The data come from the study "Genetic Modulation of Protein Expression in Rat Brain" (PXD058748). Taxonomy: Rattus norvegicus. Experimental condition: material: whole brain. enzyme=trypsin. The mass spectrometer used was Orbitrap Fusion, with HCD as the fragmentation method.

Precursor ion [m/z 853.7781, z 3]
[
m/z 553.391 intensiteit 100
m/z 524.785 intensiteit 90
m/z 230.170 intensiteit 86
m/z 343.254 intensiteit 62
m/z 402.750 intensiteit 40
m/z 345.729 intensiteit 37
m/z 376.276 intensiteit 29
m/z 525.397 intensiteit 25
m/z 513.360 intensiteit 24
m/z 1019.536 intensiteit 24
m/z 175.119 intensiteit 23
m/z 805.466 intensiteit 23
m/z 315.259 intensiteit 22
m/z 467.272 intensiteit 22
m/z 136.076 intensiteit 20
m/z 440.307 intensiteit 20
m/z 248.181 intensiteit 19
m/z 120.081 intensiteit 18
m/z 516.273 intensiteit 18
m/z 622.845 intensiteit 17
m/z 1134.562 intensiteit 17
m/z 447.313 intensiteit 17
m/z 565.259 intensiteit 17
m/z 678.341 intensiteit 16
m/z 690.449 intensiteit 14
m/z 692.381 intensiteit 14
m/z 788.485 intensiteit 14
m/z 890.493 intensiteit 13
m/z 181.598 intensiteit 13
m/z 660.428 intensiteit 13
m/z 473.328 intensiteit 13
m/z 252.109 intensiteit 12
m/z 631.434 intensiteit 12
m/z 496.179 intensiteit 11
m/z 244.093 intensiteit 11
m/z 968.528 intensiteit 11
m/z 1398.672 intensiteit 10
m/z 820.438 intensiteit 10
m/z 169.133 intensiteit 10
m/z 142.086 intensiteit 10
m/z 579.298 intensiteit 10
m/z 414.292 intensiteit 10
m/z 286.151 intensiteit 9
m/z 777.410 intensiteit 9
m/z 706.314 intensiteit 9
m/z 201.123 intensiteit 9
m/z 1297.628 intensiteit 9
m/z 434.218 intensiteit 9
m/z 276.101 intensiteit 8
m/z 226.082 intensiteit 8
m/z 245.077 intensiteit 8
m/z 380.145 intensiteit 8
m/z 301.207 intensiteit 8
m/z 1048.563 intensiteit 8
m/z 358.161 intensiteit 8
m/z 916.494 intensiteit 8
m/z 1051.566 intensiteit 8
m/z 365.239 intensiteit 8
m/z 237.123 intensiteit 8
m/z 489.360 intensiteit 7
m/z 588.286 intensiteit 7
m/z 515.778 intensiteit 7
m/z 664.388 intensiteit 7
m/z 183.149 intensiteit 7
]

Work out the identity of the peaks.
175.12 → y1+
434.22 → y3+
565.26 → y4+
678.34 → y5+
777.41 → y6+
890.49 → y7+
1019.54 → y8+
1134.56 → y9+
1297.63 → y10+
1398.67 → y11+
343.25 → b1+
440.31 → b2+
553.39 → b3+
690.45 → b4+
345.73 → b4++
402.75 → b5++
467.27 → b6++
1048.56 → b7+
524.79 → b7++
286.15 → y2-NH3+
515.78 → b7-H2O++
516.27 → b7-NH3++
622.85 → b9-H2O++
315.26 → a1+
525.40 → a3+
226.08 → NE-H2O internal
244.09 → NE internal
245.08 → ED internal
252.11 → HN internal
358.16 → EDI internal
380.15 → TYD internal
496.18 → HNED internal
706.31 → PIHNED internal
136.08 → imm Y
230.17 → intact tag

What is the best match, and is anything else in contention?
(tmt)-IPIHNEDITYDELVLMMQR - 99%

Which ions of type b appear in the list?
b1, b2, b3, b4, b5, b6 and b7.